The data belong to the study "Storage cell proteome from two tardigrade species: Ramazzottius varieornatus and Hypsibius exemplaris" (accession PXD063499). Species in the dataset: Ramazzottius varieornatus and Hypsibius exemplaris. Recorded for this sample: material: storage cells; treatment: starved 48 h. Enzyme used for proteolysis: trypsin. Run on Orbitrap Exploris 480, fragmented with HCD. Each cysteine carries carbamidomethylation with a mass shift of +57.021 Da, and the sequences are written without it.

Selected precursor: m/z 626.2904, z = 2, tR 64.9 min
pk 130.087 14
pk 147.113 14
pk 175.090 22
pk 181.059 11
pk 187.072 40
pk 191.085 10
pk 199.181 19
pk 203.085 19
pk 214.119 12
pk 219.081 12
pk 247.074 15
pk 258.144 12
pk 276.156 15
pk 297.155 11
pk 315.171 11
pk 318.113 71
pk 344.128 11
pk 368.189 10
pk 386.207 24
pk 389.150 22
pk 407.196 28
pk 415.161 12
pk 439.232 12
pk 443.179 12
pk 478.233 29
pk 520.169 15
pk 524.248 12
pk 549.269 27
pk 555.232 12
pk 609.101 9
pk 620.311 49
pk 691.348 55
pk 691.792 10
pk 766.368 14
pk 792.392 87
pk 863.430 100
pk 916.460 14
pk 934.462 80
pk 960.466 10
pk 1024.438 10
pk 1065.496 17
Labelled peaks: 863.430 -> y9; 792.392 -> y8; 934.462 -> y10; 318.113 -> b3; 691.348 -> y7; 620.311 -> y6; 187.072 -> b2; 478.233 -> y4; 407.196 -> y3; 549.269 -> y5; 389.150 -> b4; 175.090 -> MA-CO internal; 203.085 -> MA internal; 1065.496 -> y11; 247.074 -> DM internal; 276.156 -> y2; 147.113 -> y1; 916.460 -> y10-H2O; 130.087 -> y1-NH3; 219.081 -> DM-CO internal; 258.144 -> y2-H2O; 214.119 -> AAA internal; 524.248 -> y11-H2O 2+
First choice: ADMAATAAAAMEK
How sure: 0.99
Monoisotopic mass: 1250.5635 Da | Precursor mass error: +2.2 ppm | Intensity explained: 78% | Backbone bonds with an ion: 11 of 12 | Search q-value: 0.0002 | Protein match: UPAR/Ly6 domain-containing protein (RvY_17108-1, A0A1D1W1V6) | Location: 391-403 | Order not fixed by the main ion series: A1-D2